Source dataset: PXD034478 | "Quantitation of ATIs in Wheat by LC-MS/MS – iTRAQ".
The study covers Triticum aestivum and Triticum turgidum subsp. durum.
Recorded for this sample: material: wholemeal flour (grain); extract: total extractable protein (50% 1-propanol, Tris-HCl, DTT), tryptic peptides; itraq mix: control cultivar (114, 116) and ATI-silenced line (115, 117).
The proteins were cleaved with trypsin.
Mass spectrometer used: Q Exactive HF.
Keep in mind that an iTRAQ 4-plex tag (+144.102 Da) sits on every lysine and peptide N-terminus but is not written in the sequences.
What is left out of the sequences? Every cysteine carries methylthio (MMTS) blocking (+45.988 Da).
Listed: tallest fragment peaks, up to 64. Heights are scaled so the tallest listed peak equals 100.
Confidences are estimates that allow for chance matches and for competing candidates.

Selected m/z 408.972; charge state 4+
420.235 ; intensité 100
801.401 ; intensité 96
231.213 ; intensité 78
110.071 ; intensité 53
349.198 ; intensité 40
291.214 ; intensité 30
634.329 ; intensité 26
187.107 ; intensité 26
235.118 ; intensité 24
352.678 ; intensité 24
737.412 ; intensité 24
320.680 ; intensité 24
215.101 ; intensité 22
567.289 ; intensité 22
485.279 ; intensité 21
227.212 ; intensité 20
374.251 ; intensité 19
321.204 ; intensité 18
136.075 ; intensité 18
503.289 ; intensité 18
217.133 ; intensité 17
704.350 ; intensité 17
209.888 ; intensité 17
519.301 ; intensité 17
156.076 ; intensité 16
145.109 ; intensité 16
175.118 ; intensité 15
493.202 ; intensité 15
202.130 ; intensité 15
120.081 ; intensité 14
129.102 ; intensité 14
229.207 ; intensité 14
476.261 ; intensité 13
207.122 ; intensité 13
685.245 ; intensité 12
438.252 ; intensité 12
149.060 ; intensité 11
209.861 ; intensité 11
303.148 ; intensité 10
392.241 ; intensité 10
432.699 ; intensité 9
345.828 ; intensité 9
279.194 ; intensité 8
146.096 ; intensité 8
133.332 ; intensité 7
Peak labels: {"110.07": "Imm-H", "120.08": "Imm-F", "145.11": "tag ion", "187.11": "VD-CO internal", "202.13": "b1", "207.12": "PH-CO internal", "215.10": "VD internal", "235.12": "PH internal", "291.21": "y1", "320.68": "y4-CH4SO^2+", "321.20": "a2", "349.20": "b2", "352.68": "y4^2+", "374.25": "y2-CH4SO", "392.24": "a3", "420.24": "b3", "438.25": "y2", "503.29": "y3-CH4SO", "519.30": "b4", "567.29": "y3", "634.33": "b5", "704.35": "y4", "801.40": "y5"}
Best match: GFAVDVVPHEM(ox)K, probability 0.99
Chemical formula: C68[13C]6H117N17[15N]2O20S | Calculated monoisotopic mass: 1631.8585 Da | Matched intensity: 64% | Backbone bonds with an ion: 10 of 11 | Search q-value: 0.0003 | Measured neutral mass: 1631.859 Da